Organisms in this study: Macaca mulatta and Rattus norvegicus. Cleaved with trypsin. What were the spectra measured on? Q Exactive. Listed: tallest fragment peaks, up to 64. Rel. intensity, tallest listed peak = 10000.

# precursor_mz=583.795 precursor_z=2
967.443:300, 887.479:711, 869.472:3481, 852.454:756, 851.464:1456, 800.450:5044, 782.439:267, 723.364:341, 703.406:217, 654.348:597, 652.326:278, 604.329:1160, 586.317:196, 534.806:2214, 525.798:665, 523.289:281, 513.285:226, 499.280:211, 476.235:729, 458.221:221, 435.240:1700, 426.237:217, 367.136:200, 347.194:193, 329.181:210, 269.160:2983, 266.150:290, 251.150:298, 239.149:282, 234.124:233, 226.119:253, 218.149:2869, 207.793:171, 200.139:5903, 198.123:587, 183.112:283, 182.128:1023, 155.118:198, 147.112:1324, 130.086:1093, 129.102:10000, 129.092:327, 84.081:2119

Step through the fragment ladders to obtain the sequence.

Charge 2+ and m/z 583.795 put the neutral mass of the precursor at 1165.575 Da.

The y series is read from the C-terminus and starts from water plus a proton (19.018):
y1 147.112: +128.094 = K
y2 218.149: +71.037 = A
y3 347.194: +129.045 = E
y4 476.235: +129.041 = E
y5 604.329: +128.094 = K
y7 800.450: +196.121 = possibly P + V (order not shown)
y8 967.443: +166.993 = S(+79.97)
MH+ - last y ion: 199.14 = possibly A + K (order not shown)

b series (read from the N-terminus; start 1.007, a proton):
b2 200.139: +199.132 = possibly A + K (order not shown)
b3 367.136: +166.997 = S(+79.97)

Partial sequence: (199.132 Da)S(+79.97)(196.121 Da)KEEAK.

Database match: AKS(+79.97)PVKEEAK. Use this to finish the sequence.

The gap of 199.132 is AK, calculated 199.132.
The gap of 196.121 is PV, calculated 196.121.
Peptide mass: 1165.574 Da (calculated).

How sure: 0.99
Identified fragments: 147.112 y1 +K, 218.149 y2 +A, 347.194 y3 +E, 476.235 y4 +E, 604.329 y5 +K, 800.450 y7 +PV, 967.443 y8 +S(+79.97), 200.139 b2 +AK, 367.136 b3 +S(+79.97), 129.102 y1-H2O, 130.086 y1-NH3, 329.181 y3-H2O, 458.221 y4-H2O, 586.317 y5-H2O, 782.439 y7-H2O, 869.472 y8-H3PO4, 435.240 y8-H3PO4++, 182.128 b2-H2O, 183.112 b2-NH3, 269.160 b3-H3PO4, 851.464 b8-H3PO4, 426.237 b8-H3PO4++, 534.806 p-H3PO4++, 654.348 int. PVKEEA, 84.081 K-NH3 immonium